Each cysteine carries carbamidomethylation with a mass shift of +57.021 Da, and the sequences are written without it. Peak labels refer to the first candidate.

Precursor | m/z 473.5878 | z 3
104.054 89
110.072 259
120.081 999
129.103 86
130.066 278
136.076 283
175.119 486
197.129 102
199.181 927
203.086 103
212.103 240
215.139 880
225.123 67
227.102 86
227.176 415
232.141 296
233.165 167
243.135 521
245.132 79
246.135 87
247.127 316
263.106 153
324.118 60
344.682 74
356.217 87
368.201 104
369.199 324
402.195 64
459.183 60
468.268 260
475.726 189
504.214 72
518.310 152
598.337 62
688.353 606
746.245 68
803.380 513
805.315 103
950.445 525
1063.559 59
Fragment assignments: 120.081 -> imm. F | 199.181 -> a2 | 215.139 -> int LE-CO | 688.353 -> y6 | 950.445 -> y8 | 243.135 -> int LE | 803.380 -> y7 | 175.119 -> y1 | 227.176 -> b2 | 369.199 -> y3 | 232.141 -> y2 | 136.076 -> imm. Y | 468.268 -> y4 | 110.072 -> imm. H | 475.726 -> y8 2+ | 356.217 -> b3 | 344.682 -> y6 2+ | 225.123 -> int LE-H2O | 402.195 -> y7 2+
Hits:
  ILEIFDGYVHGR - confident, 99%
Monoisotopic mass: 1417.7354 Da
Mass error: +4.3 ppm
Matched intensity: 75%
Source protein: Carboxymethylenebutenolidase (Pden_0735, A1B003)
Residues: 14-25
Neutral mass: 1417.742 Da
Residues whose order the peaks leave open: G7-Y8

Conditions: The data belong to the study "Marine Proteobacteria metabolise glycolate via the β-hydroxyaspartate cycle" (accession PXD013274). Sample source (organism): Paracoccus denitrificans PD1222. Recorded for this sample: strain: PD1222; material: cells; time: mid-exponential phase; extract: SDS lysate, tryptic peptides (SP3). The sample was digested using trypsin. Instrument | Q Exactive.